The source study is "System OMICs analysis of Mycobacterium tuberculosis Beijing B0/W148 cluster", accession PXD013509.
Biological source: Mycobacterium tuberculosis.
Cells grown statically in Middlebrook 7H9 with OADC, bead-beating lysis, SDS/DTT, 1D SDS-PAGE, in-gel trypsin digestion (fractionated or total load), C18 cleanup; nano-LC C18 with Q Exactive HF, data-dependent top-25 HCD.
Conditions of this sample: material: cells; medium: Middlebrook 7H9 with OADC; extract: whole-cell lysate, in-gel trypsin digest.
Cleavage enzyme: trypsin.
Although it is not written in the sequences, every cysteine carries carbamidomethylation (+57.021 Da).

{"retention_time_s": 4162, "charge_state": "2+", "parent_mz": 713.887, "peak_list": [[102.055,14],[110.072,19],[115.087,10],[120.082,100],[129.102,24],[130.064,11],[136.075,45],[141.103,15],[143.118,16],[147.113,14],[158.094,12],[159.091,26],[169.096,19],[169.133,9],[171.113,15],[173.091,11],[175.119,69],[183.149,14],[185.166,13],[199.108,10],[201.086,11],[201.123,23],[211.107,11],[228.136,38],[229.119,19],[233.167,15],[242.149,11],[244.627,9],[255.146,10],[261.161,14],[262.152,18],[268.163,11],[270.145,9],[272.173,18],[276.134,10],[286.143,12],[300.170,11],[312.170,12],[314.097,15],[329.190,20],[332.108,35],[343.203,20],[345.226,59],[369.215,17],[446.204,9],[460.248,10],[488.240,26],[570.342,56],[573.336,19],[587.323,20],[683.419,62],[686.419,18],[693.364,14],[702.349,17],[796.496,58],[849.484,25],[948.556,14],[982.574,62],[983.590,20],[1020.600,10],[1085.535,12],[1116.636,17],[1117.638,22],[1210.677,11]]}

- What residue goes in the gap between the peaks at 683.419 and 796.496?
  A residue mass of 113.084, that of leucine or isoleucine (L/I), matches the observed gap of 113.077.

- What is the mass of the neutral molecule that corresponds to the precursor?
  Take the m/z, subtract 1.00728, multiply what remains by 2, and you get 1425.759 Da.

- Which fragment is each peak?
  a_1 (102.055) | y_1-NH3 (158.094) | imm(W) (159.091) | y_1 (175.119) | LGA internal (242.149) | y_2-NH3 (255.146) | IGP internal (268.163) | y_2 (272.173) | y_3-NH3 (312.170) | b_3-H2O (314.097) | y_3 (329.190) | b_3 (332.108) | y_6 (570.342) | y_7 (683.419) | y_8 (796.496) | y_9 (982.574) | y_11 (1210.677)

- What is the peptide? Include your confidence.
  ESDIWLLGAIGPR
ID confidence: 0.99
Not ruled out: none close
Probable co-eluting peptide: VQFQSGGNNSPAVYLLDGLR, charge 3, m/z 712.37; its peaks: b_2 (228.136) | y_3 (345.226) | y_4 (460.248) | y_5 (573.336) | y_6 (686.419) | y_7 (849.484) | y_10 (1116.636)